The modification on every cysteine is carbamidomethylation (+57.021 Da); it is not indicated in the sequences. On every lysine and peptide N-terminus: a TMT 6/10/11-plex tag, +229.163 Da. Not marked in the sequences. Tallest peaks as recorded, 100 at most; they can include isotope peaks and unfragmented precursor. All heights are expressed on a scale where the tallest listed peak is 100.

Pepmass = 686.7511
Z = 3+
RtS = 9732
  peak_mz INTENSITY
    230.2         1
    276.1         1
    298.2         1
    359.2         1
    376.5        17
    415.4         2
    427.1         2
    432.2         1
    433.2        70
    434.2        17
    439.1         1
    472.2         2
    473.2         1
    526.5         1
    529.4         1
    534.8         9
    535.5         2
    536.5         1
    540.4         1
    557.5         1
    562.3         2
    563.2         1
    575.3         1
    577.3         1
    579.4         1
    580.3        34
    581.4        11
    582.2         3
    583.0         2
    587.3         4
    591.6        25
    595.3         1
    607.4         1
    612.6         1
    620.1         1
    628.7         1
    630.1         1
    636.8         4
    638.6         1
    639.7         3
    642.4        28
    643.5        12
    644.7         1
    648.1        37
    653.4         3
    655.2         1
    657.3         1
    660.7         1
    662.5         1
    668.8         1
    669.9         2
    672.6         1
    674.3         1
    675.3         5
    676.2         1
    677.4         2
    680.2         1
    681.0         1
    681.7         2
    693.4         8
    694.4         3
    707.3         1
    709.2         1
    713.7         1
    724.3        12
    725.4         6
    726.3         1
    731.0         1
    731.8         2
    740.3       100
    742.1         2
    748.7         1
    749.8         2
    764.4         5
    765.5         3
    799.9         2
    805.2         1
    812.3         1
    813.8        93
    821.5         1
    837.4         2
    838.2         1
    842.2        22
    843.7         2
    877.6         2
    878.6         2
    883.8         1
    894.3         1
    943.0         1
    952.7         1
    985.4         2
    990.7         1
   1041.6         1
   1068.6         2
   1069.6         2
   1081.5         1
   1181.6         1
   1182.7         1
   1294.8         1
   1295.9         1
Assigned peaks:
| m/z | ion |
|---|---|
| 433.2 | y2 |
| 434.2 | y2 iso1 |
| 534.8 | b8^2+ |
| 580.3 | y3 |
| 581.4 | y3 iso1 |
| 591.6 | b9^2+ |
| 642.4 | b4 |
| 643.5 | b4 iso1 |
| 648.1 | b10^2+ |
| 693.4 | y4 |
| 694.4 | y4 iso1 |
| 740.3 | b12^2+ |
| 764.4 | y5 |
| 813.8 | b13^2+ |
| 842.2 | b14^2+ |
| 877.6 | y6 |
| 1068.6 | b8 |
| 1069.6 | b8 iso1 |
Match: ELGLPSNQILALFGK (99%)
Theoretical neutral mass: 2057.2291 Da | Precursor mass error: +1.2 ppm | Cleavages seen: 8 of 14 | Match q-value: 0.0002 | Source protein: RNA cytidine acetyltransferase (PAPYR_795, A0ABQ8UV75) | Organism: Paratrimastix pyriformis | Order taken from the database: E1-L4, P5-Q8

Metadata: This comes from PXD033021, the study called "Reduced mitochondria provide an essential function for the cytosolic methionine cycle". Organism(s): Paratrimastix pyriformis. Recorded for this sample: material: cells; tmt channels: differential centrifugation subcellular fractions (LOPIT). The sample was digested using trypsin. Data were collected with CID fragmentation on Orbitrap Fusion. Expect fragment mass errors of up to 0.5 m/z.